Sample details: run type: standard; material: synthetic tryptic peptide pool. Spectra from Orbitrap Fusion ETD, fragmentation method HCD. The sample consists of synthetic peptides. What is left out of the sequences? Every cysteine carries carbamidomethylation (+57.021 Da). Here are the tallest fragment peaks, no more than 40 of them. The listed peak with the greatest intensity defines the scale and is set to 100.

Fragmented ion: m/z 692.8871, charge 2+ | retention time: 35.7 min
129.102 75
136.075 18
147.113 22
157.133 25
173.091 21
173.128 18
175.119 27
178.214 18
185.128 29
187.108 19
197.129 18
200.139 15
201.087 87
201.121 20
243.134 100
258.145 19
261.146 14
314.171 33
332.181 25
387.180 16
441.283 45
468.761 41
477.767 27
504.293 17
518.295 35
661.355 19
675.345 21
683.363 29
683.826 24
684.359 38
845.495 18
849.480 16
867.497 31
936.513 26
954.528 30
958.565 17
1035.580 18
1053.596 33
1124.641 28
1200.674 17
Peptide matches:
* LAKQPETVSVAEL	0.99
Modifications: none | Elemental formula: C61H105N15O21 | Precursor mass error: -0.9 ppm | Cleavages seen: 6 of 12 | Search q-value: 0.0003 | Specificity: one end was not made by the enzyme | Order taken from the database: L1-A2, K3-Q4, P5-V8, E12-L13
Peak annotations: 261.146 -> y2 | 332.181 -> y3 | 185.128 -> b2 | 441.283 -> b4 | 867.497 -> b8 | 954.528 -> b9 | 477.767 -> b9²⁺ | 1053.596 -> b10 | 1124.641 -> b11 | 243.134 -> y2-H2O | 314.171 -> y3-H2O | 849.480 -> b8-H2O | 936.513 -> b9-H2O | 468.761 -> b9-H2O²⁺ | 1035.580 -> b10-H2O | 157.133 -> a2 | 173.091 -> int. AE-CO | 173.128 -> int. TV-CO | 187.108 -> int. VS | 200.139 -> int. AK | 201.087 -> int. AE | 201.121 -> int. TV | 258.145 -> int. SVA